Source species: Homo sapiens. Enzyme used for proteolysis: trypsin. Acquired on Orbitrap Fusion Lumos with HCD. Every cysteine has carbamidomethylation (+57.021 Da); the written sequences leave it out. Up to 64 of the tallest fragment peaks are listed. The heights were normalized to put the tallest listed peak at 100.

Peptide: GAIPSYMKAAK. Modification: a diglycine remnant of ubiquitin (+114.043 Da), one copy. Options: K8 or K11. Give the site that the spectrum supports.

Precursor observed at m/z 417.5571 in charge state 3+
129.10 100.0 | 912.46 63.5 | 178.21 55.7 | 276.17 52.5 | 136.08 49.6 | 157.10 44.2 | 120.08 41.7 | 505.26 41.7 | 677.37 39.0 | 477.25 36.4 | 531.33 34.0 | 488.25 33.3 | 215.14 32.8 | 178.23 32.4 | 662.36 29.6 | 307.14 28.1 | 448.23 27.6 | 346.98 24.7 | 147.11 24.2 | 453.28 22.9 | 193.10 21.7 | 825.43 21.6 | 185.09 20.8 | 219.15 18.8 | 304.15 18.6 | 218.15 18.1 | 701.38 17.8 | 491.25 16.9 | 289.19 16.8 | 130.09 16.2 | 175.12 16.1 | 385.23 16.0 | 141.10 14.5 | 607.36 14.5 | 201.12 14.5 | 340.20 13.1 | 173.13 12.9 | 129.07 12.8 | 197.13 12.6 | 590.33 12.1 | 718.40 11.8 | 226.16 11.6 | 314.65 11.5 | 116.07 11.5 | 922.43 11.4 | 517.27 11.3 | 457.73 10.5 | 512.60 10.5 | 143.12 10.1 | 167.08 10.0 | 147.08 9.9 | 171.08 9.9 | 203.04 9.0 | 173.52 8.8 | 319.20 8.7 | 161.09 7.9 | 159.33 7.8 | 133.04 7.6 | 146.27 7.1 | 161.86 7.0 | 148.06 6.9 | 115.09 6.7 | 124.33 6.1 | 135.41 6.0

Fits K8, not K11: y1 at 147.11, y2 at 218.15 and y3 at 289.19. It sits on K8: GAIPSYMK[GG]AAK.

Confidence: 0.99
Identified fragments:
* 147.11 = y1
* 218.15 = y2
* 289.19 = y3
* 531.33 = y4
* 662.36 = y5
* 825.43 = y6
* 912.46 = y7
* 505.26 = y8++
* 129.07 = b2
* 129.10 = y1-H2O
* 130.09 = y1-NH3
* 201.12 = y2-NH3
* 448.23 = y7-NH3++
* 136.08 = immonium Y